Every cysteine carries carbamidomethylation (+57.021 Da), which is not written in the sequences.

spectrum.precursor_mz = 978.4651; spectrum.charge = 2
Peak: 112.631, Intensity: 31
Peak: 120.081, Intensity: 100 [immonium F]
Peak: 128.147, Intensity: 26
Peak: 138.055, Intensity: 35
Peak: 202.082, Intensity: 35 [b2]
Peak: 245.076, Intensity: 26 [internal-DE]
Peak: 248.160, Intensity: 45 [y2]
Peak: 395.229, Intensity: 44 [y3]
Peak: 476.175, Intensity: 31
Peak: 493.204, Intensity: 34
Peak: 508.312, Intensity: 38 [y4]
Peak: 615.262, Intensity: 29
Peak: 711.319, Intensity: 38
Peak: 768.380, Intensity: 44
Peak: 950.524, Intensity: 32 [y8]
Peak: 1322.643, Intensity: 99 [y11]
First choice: NSDGFLDEQELEALFTK
ID confidence: 90%
Mods: none
Explained intensity: 61%
Cleavages seen: 6 of 16
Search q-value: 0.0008
Species: Homo sapiens

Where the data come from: The analysed material came from Homo sapiens. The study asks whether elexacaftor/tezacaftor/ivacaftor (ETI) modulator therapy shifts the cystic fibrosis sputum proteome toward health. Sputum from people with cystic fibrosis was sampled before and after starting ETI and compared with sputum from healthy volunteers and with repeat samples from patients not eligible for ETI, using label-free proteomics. Proteolysis: trypsin. Instrument of acquisition: Q Exactive HF.